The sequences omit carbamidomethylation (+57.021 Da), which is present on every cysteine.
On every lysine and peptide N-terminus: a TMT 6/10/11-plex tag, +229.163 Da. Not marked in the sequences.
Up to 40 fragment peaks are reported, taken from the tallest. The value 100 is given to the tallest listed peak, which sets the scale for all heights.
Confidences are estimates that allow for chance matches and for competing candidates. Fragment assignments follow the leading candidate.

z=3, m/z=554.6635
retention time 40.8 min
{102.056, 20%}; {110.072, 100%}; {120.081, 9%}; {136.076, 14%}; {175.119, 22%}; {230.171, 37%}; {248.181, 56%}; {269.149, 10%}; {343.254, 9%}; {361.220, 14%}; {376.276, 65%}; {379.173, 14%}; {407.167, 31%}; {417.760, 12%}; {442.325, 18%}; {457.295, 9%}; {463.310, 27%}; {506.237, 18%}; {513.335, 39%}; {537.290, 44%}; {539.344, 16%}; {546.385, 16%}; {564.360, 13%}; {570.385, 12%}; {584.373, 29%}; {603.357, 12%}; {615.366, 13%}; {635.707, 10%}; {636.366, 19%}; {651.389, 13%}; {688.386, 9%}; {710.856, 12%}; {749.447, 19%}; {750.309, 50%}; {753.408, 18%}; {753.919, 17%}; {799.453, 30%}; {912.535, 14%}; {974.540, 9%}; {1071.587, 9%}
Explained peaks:
ion	m/z
y1 +K	376.28
y2 +S	463.31
y3 +T	564.36
y4 +S	651.39
b1 +L	343.25
b2 +V	442.33
Imm-E	102.06
cleaved tag	230.17
Matches:
1) LVLPTEESTSK - 0.99
PTMs: only the fixed ones; Theoretical neutral mass: 1660.9653 Da; Precursor mass error: +2.0 ppm; Intensity explained: 22%; Bonds covered: 6 of 10; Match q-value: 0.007; Order not fixed by the main ion series: L3-E7

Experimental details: The sample originates from Rattus norvegicus. Conditions of this sample: material: adenohypophysis; multiplexed conditions: negative control and GnRH (gonadorelin) treated. enzyme=trypsin. The measurements used Q Exactive HF as the mass spectrometer and HCD for fragmentation.